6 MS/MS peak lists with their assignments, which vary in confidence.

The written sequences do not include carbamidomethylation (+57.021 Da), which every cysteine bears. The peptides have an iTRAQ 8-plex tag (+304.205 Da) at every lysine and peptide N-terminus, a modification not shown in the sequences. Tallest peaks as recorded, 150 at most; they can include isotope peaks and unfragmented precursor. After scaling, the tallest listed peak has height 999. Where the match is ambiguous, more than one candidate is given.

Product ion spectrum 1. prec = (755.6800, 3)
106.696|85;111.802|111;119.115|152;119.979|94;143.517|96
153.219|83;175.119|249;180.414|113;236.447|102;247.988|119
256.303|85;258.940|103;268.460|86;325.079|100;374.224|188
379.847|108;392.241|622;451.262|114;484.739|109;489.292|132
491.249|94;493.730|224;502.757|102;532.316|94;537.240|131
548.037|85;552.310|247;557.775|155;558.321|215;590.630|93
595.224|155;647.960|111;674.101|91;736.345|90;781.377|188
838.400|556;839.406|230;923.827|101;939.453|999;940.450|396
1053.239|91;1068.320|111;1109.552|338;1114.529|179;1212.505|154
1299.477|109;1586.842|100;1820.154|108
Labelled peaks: 175.119 y1 | 451.262 y3 | 552.310 y4 | 781.377 y6 | 838.400 y7 | 939.453 y8 | 1109.552 y10 | 392.241 b1 | 489.292 b2 | 1212.505 b9 | 558.321 b3-H3PO4 | 1114.529 b9-H3PO4 | 119.115 reporter ion | 839.406 y7 M+1 | 940.450 y8 M+1
ID: SPS[Phospho]PTDDAGITGNDTYLR isolated at M+1 [90%] / SPSPT[Phospho]DDAGITGNDTYLR isolated at M+1 [5%]
The peaks do not settle the modification site.
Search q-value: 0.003; Protein: Nuclear pore complex protein (PTTT1_LOCUS9578, A0A8J9SQN7)

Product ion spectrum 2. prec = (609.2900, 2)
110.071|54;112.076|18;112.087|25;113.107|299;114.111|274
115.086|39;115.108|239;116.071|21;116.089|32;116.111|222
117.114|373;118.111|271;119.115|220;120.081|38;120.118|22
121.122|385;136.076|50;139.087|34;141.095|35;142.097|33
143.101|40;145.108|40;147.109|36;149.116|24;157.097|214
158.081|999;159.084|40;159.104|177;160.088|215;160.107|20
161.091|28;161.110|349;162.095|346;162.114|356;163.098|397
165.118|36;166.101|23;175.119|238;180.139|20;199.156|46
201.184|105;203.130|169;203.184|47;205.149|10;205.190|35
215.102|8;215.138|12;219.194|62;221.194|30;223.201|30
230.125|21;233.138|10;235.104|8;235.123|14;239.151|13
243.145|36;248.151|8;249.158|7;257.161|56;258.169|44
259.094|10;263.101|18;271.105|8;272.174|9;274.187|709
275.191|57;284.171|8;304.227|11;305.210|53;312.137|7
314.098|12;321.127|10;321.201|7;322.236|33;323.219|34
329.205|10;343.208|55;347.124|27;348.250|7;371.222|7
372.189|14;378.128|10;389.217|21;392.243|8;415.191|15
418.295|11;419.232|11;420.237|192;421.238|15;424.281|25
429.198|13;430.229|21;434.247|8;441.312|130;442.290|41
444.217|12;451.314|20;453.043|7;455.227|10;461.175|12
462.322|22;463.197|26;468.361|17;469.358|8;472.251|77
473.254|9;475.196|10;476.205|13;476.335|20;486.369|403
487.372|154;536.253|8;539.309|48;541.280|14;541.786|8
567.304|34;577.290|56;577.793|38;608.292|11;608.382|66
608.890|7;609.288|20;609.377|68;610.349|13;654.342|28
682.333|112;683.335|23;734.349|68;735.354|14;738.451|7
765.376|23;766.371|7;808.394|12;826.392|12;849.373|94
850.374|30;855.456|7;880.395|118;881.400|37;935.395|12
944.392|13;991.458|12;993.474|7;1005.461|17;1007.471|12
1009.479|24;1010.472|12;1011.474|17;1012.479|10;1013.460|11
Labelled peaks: 175.119 y1 | 274.187 y2 | 389.217 y3 | 536.253 y4 | 420.237 b1 | 567.304 b2 | 682.333 b3 | 944.392 b5 | 257.161 y2-NH3 | 372.189 y3-NH3 | 472.251 y4-CH4SO | 734.349 y6-CH4SO | 880.395 b5-CH4SO | 392.243 a1 | 539.309 a2 | 654.342 a3 | 577.290 p-CH4SO 2+ | 609.288 p 2+ | 112.087 R-NH3 immonium | 305.210 cleaved tag | 113.107 reporter ion | 114.111 reporter ion | 115.108 reporter ion | 116.111 reporter ion | 117.114 reporter ion | 118.111 reporter ion | 119.115 reporter ion | 120.118 reporter ion | 121.122 reporter ion | 275.191 y2 M+1 | 421.238 b1 M+1 | 473.254 y4-CH4SO M+1 | 577.793 p-CH4SO 2+ M+1 | 683.335 b3 M+1 | 735.354 y6-CH4SO M+1 | 881.400 b5-CH4SO M+1
ID: DFDM[Oxidation]N[Deamidated]VR [99%]
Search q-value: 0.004; Protein: NAD-dependent epimerase/dehydratase domain-containing protein (PTTT1_LOCUS29762, A0A8J9TFB8)

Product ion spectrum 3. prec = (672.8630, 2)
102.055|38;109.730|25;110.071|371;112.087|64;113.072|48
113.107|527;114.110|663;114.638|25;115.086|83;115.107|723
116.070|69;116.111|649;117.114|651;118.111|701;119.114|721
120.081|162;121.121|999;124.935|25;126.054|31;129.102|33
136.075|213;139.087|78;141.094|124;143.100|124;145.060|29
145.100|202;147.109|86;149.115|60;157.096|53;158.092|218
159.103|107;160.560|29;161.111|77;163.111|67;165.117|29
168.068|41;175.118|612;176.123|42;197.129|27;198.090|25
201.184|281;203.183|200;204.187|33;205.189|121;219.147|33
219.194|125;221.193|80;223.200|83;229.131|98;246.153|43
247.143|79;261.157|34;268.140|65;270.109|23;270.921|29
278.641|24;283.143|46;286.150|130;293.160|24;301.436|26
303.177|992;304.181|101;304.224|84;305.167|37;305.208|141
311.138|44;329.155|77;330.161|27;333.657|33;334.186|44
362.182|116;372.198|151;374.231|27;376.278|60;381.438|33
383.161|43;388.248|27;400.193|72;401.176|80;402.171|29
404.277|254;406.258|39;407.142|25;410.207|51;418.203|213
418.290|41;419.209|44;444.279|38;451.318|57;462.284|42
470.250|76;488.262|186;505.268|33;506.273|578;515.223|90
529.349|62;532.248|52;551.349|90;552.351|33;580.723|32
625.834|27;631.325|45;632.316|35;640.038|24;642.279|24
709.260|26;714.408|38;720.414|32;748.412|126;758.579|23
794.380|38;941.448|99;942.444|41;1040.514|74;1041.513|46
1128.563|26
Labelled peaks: 175.118 y1 | 246.153 y2 | 303.177 y3 | 418.203 y4 | 532.248 y5 | 631.325 y6 | 794.380 y7 | 941.448 y8 | 404.277 b1 | 551.349 b2 | 714.408 b3 | 158.092 y1-NH3 | 229.131 y2-NH3 | 286.150 y3-NH3 | 400.193 y4-H2O | 401.176 y4-NH3 | 515.223 y5-NH3 | 376.278 a1 | 410.207 internal FYV | 112.087 R-NH3 immonium | 136.075 Y immonium | 113.107 reporter ion | 114.110 reporter ion | 115.107 reporter ion | 116.111 reporter ion | 117.114 reporter ion | 118.111 reporter ion | 119.114 reporter ion | 121.121 reporter ion | 176.123 y1 M+1 | 304.181 y3 M+1 | 419.209 y4 M+1 | 552.351 b2 M+1 | 942.444 y8 M+1
ID: VFYVNN[Deamidated]GAR [99%]
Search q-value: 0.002; Protein: Geranylgeranyl diphosphate reductase, chloroplastic (PTTT1_LOCUS1495, A0A8J9T4A5)

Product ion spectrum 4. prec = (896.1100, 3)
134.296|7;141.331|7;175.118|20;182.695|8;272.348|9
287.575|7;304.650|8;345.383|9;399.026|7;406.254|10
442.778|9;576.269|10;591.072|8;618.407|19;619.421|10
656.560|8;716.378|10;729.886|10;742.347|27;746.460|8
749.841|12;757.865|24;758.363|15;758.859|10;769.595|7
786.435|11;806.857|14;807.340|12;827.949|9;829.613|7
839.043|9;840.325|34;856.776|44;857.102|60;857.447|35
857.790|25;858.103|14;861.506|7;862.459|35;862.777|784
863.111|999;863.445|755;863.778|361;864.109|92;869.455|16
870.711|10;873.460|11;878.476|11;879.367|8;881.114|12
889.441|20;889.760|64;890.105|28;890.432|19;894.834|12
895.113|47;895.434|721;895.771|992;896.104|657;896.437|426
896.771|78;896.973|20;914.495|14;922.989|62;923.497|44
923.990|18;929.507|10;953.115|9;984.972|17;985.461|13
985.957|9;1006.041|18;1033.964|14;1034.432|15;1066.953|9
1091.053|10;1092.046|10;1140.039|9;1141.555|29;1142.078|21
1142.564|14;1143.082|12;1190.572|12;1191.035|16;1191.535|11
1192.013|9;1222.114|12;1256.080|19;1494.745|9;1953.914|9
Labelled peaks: 175.118 y1 | 576.269 y5 | 840.325 y7 | 806.857 y14 2+ | 1033.964 y18 2+ | 1140.039 y20 2+ | 406.254 b1 | 618.407 b3 | 729.886 b10 2+ | 786.435 b11 2+ | 873.460 b13 2+ | 922.989 b14 2+ | 742.347 y7-H3PO4 | 757.865 y14-H3PO4 2+ | 984.972 y18-H3PO4 2+ | 1091.053 y20-H3PO4 2+ | 914.495 b14-NH3 2+ | 1006.041 b16-H3PO4 2+ | 862.777 p-H3PO4 3+ | 889.441 p-H2O 3+ | 889.760 p-NH3 3+ | 895.434 p 3+ | 758.363 y14-H3PO4 2+ M+1 | 758.859 y14-H3PO4 2+ M+2 | 863.111 p-H3PO4 3+ M+1 | 863.445 p-H3PO4 3+ M+2 | 863.778 p-H3PO4 3+ M+3 | 895.771 p 3+ M+1 | 896.104 p 3+ M+2 | 896.437 p 3+ M+3 | 923.497 b14 2+ M+1
ID: TVIPLEDDRDISSVPS[Phospho]TGQDR isolated at M+2 [65%]

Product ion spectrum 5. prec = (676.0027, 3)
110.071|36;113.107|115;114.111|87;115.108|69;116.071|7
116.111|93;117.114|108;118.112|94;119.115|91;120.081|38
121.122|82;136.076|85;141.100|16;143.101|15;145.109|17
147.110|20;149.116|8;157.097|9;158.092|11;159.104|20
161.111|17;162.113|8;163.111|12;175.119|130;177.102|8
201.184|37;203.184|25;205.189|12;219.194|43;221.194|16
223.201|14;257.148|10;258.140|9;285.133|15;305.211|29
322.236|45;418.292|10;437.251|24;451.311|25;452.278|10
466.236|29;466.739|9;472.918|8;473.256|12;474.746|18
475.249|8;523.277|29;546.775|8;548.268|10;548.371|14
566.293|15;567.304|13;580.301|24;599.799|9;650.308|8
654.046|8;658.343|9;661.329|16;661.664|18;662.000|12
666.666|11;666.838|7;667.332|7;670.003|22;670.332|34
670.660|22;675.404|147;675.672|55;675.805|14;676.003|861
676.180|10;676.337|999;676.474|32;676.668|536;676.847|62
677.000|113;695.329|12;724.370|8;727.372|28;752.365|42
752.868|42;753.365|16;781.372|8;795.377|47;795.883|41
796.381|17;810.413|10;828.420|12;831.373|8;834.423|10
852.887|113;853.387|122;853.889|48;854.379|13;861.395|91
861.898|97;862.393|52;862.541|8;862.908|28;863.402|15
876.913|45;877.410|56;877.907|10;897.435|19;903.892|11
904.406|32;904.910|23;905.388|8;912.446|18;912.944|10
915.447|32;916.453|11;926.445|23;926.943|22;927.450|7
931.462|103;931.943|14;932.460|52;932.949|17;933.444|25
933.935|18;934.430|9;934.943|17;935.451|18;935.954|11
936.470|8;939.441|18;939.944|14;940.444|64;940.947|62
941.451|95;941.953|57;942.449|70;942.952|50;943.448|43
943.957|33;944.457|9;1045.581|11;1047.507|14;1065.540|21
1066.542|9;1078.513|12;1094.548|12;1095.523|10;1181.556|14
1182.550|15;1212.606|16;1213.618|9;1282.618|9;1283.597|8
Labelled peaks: 175.119 y1 | 437.251 y3 | 566.293 y4 | 695.329 y5 | 474.746 y7 2+ | 599.799 y9 2+ | 752.365 y12 2+ | 523.277 b1 | 580.301 b2 | 727.372 b3 | 828.420 b4 | 915.447 b5 | 1078.513 b6 | 795.377 b10 2+ | 876.913 b11 2+ | 926.445 b12 2+ | 158.092 y1-NH3 | 834.423 y6-NH3 | 931.462 y7-NH3 | 466.236 y7-NH3 2+ | 1181.556 y9-NH3 | 1282.618 y10-NH3 | 810.413 b4-H2O | 897.435 b5-H2O | 670.003 p-H2O 3+ | 670.332 p-NH3 3+ | 676.003 p 3+ | 136.076 Y immonium | 305.211 cleaved tag | 113.107 reporter ion | 114.111 reporter ion | 115.108 reporter ion | 116.111 reporter ion | 117.114 reporter ion | 118.112 reporter ion | 119.115 reporter ion | 121.122 reporter ion | 466.739 y7-NH3 2+ M+1 | 475.249 y7 2+ M+1 | 676.337 p 3+ M+1 | 676.668 p 3+ M+2 | 677.000 p 3+ M+3 | 752.868 y12 2+ M+1 | 753.365 y12 2+ M+2 | 795.883 b10 2+ M+1 | 796.381 b10 2+ M+2 | 877.410 b11 2+ M+1 | 877.907 b11 2+ M+2 | 916.453 b5 M+1 | 926.943 b12 2+ M+1 | 927.450 b12 2+ M+2 | 932.460 y7-NH3 M+1 | 1182.550 y9-NH3 M+1
ID: W[Dioxidation]GFTSYPREEYVR [90%]
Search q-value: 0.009; Protein: 60S ribosomal protein L10 (PTTT1_LOCUS41520, A0A8J9TUZ2)

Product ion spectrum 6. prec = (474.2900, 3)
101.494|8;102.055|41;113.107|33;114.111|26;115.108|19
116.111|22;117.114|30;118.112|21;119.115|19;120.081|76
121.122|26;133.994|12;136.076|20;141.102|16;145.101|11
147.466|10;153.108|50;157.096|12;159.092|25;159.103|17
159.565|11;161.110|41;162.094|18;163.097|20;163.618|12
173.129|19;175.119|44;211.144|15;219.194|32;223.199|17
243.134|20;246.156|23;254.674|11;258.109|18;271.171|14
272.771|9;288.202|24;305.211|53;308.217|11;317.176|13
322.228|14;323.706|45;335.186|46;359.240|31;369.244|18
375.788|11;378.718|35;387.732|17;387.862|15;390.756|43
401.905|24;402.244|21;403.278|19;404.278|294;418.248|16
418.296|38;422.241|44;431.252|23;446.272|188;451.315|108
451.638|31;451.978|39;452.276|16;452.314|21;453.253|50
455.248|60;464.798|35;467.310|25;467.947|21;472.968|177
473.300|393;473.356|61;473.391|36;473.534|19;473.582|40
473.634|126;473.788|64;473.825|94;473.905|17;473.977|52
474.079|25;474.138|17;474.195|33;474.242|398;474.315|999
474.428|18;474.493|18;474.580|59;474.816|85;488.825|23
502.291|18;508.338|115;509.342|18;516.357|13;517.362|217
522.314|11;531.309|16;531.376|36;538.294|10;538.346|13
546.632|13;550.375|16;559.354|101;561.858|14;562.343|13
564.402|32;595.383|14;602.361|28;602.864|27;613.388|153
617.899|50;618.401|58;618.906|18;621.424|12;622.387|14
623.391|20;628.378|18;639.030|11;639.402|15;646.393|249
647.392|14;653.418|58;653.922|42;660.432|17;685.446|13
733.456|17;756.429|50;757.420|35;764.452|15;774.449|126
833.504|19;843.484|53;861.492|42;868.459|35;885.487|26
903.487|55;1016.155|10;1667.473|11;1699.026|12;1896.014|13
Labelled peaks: 175.119 y1 | 246.156 y2 | 359.240 y3 | 446.272 y4 | 559.354 y5 | 646.393 y6 | 774.449 y7 | 387.732 y7 2+ | 903.487 y8 | 404.278 b1 | 517.362 b2 | 861.492 b5 | 271.171 y5-H2O 2+ | 628.378 y6-H2O | 756.429 y7-H2O | 757.420 y7-NH3 | 378.718 y7-H2O 2+ | 885.487 y8-H2O | 843.484 b5-H2O | 618.401 a3 | 833.504 a5 | 467.947 p-H2O 3+ | 243.134 internal IE | 258.109 internal EQ | 102.055 E immonium | 305.211 cleaved tag | 113.107 reporter ion | 114.111 reporter ion | 115.108 reporter ion | 116.111 reporter ion | 117.114 reporter ion | 118.112 reporter ion | 119.115 reporter ion | 121.122 reporter ion | 647.392 y6 M+1
ID: VIEQSLSIAR isolated at M+1 [99%]
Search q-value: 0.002; Protein: Clp R domain-containing protein (PHATRDRAFT_51134, B7G704)

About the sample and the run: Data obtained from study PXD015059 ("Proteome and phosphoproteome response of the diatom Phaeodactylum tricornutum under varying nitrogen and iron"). Material from Phaeodactylum tricornutum was analysed. Enzymatic digestion was performed using trypsin. These spectra were measured on LTQ Orbitrap Velos.